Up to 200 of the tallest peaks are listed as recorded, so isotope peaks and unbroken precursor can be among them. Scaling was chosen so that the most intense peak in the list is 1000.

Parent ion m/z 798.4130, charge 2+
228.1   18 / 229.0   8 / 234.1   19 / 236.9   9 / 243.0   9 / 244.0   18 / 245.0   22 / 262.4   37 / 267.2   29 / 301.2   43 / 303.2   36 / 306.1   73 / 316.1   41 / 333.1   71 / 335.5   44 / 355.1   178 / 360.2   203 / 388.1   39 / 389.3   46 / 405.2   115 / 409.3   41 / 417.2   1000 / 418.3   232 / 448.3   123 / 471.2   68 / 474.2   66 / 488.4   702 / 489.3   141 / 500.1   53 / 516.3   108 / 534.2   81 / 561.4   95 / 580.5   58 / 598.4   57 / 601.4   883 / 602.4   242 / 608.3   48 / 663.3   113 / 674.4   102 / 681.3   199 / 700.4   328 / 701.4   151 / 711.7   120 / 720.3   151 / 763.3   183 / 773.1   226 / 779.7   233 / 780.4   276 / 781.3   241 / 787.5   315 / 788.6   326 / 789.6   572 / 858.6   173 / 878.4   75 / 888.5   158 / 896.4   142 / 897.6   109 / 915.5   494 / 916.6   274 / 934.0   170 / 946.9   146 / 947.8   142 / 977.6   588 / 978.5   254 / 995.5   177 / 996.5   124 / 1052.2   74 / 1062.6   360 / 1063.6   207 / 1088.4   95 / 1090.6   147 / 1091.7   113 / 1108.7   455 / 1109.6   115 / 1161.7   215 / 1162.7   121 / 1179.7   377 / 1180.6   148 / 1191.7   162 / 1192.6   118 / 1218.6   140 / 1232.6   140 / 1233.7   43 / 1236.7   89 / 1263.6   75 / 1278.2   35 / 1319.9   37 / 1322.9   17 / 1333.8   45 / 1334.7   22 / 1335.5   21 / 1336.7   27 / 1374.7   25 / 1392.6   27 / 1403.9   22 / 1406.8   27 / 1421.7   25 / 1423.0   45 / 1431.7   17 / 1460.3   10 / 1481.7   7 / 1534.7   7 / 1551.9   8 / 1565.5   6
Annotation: 303.2 is y2, 360.2 is y3, 417.2 is y4, 488.4 is y5, 601.4 is y6, 700.4 is y7, 787.5 is y8, 858.6 is y9, 915.5 is y10, 1062.6 is y11, 1191.7 is y12, 306.1 is b3, 405.2 is b4, 534.2 is b5, 681.3 is b6, 896.4 is b9, 995.5 is b10, 1108.7 is b11, 1179.7 is b12, 1236.7 is b13, 1421.7 is b15, 471.2 is y5-NH3, 516.3 is b5-H2O, 663.3 is b6-H2O, 878.4 is b9-H2O, 977.6 is b10-H2O, 1090.6 is b11-H2O, 1161.7 is b12-H2O, 1218.6 is b13-H2O, 789.6 is prec-H2O++, 418.3 is y4 13C, 489.3 is y5 13C, 602.4 is y6 13C, 701.4 is y7 13C, 916.6 is y10 13C, 978.5 is b10-H2O 13C, 996.5 is b10 13C, 1063.6 is y11 13C, 1091.7 is b11-H2O 13C, 1109.6 is b11 13C, 1162.7 is b12-H2O 13C, 1180.6 is b12 13C, 1192.6 is y12 13C
Leading candidate: SAFVEFGASVIAGGQR
Est. probability: 99%
Mods: none; Calculated mass: 1594.8104 Da; Precursor mass error: +0.7 ppm; Intensity explained: 70%; Protein's organism: Saccharomyces cerevisiae; Precursor neutral mass: 1594.811 Da; Residues whose order the peaks leave open: S1-F3

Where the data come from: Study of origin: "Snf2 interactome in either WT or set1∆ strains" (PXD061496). The sample analysed here came from Saccharomyces cerevisiae. Digestion: trypsin. Instrument used: Orbitrap Fusion. Fragment tolerance: 0.5 m/z.